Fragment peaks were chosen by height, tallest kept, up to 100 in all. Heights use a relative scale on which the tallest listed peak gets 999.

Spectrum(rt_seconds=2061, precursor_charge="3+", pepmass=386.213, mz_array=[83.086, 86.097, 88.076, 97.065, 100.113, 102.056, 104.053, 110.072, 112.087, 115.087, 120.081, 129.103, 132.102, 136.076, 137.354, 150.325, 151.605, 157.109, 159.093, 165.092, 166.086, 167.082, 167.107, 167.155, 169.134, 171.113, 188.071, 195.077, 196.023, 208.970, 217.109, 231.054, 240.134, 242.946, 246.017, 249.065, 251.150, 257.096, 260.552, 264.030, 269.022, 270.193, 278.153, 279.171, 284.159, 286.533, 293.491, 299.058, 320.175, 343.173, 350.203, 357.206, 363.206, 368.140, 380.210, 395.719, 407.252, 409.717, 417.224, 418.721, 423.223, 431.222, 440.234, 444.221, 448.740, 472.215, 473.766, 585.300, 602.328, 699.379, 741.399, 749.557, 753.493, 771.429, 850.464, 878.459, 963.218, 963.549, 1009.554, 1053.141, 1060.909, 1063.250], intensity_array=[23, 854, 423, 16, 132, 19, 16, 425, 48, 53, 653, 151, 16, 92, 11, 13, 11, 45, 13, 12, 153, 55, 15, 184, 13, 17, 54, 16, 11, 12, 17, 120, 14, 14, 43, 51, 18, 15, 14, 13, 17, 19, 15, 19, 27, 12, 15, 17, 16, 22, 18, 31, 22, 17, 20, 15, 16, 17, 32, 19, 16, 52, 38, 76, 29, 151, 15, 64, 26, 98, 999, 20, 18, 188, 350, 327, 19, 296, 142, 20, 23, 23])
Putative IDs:
* REGEIRHLF, 99%
Mods: none | Elemental formula: C51H81N17O14 | Monoisotopic mass: 1155.6149 Da | Explained intensity: 59% | Bond coverage: 6 of 8 | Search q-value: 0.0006 | Neutral mass: 1155.617 Da | Residues the ladder does not order: R1-G3
Ions assigned: Imm-L/I = 86.097, Imm-E = 102.056, Imm-H = 110.072, Imm-R-NH3 = 112.087, Imm-F = 120.081, y1 = 166.086, HL internal = 251.150, IR internal = 270.193, y4-NH3++ = 278.153, y2 = 279.171, b3 = 343.173, precursor-H2O+++ = 380.210, IRH internal = 407.252, b7-NH3++ = 431.222, a4 = 444.221, b4 = 472.215, b5 = 585.300, b6 = 741.399, a7 = 850.464, b7 = 878.459

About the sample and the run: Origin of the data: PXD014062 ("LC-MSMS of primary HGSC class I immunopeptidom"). Sample organism: Homo sapiens. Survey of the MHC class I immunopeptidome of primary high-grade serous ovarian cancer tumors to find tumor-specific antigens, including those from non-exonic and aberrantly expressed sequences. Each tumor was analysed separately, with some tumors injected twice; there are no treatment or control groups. Conditions of this sample: material: ovarian tumor tissue; clinical group: high-grade serous ovarian carcinoma; extract: MHC class I immunoprecipitated peptides (W6/32). Digestion enzyme: none used. For these measurements the instrument was Q Exactive HF.